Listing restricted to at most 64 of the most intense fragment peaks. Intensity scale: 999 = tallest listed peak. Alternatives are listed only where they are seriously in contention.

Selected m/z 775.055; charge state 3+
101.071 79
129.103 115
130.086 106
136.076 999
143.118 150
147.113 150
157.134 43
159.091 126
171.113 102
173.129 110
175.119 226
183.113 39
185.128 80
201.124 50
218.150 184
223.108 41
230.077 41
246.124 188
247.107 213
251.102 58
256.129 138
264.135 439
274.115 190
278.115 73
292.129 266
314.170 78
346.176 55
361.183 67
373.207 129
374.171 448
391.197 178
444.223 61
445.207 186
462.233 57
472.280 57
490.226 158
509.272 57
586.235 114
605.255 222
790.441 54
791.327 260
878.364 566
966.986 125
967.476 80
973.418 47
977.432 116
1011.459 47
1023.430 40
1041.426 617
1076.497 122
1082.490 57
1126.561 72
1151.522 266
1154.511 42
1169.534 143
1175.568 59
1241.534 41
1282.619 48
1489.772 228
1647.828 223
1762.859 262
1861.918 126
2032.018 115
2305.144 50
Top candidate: QYVAVDGGMNDNIRPALYQAK
Certainty: 90%
Theoretical neutral mass: 2322.1427 Da
Intensity explained: 49%
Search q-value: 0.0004
Protein match: Diaminopimelate decarboxylase (lysA, P23630)
Protein positions: 317-337
Protein's organism: Bacillus subtilis
Interpreted peaks:
147.11 y1
218.15 y2
509.27 y4
790.44 y7
1647.83 y15
1762.86 y16
1861.92 y17
966.99 y18++
2032.02 y19
292.13 b2
391.20 b3
462.23 b4
129.10 y1-H2O
130.09 y1-NH3
201.12 y2-NH3
274.12 b2-H2O
374.17 b3-NH3
444.22 b4-H2O
445.21 b4-NH3
101.07 a1
264.14 a2
143.12 VA-CO internal
157.13 AL-CO internal
171.11 VA internal
185.13 AL internal
230.08 ND internal
136.08 imm(Y)

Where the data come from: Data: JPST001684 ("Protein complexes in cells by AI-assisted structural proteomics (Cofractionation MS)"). Source species: Bacillus subtilis subsp. subtilis str. 168. The sample: strain: 168. The peptides come from proteins digested with trypsin. Acquisition instrument: Q Exactive.